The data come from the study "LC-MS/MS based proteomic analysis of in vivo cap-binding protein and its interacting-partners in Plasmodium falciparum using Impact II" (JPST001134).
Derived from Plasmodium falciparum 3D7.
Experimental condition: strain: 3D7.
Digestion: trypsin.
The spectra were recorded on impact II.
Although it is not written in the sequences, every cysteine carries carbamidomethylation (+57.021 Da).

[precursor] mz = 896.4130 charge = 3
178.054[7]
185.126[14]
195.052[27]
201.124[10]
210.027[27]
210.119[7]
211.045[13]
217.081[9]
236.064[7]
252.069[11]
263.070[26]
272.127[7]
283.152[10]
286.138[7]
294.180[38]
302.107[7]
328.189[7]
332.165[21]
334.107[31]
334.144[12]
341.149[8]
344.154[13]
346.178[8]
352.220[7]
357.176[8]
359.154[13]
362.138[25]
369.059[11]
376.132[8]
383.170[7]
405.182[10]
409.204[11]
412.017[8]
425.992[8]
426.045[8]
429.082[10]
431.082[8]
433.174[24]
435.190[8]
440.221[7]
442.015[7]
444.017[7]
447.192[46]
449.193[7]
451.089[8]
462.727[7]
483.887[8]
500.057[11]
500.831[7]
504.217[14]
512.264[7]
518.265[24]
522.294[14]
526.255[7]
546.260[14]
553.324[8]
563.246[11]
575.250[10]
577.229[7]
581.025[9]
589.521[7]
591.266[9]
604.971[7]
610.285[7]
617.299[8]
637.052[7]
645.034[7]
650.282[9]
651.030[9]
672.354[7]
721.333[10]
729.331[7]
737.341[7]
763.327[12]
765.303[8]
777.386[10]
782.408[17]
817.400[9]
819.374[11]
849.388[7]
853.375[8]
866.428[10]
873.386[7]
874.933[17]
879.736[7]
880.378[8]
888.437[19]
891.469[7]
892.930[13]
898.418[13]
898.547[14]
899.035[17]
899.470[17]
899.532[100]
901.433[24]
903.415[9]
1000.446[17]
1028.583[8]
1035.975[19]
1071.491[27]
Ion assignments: 294.18 [y_2 +FK] | 409.20 [y_3 +D] | 522.29 [y_4 +L] | 901.43 [y_7 +TYD] | 737.34 [y_12++] | 1000.45 [y_16++] | 1035.98 [y_17++ +A] | 1071.49 [y_18++ +A] | 185.13 [b_2 +IA] | 332.17 [b_3 +M[Oxidation]] | 447.19 [b_4 +D] | 546.26 [b_5 +V] | 617.30 [b_6 +A] | 518.27 [a_5] | 286.14 [int(DVA)] | 334.11 [int(AM[Oxidation]D)] | 357.18 [int(DVAA)] | 362.14 [int(M[Oxidation]DV)] | 433.17 [int(AM[Oxidation]DV)] | 435.19 [int(ASEF)]
Proposed sequence: IAM[Oxidation]DVAASEFYNSENKTYDLDFK
Match confidence: high
Modifications: oxidation on M3
Chemical formula: C119H175N27O42S
Calculated mass: 2686.2109 Da
Precursor error: +2.3 ppm
Backbone bonds with an ion: 11 of 22
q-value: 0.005
Protein's organism: Plasmodium falciparum
Order not fixed by the main ion series: I1-A2, S8-Y11, N12-K16, T17-D19, F22-K23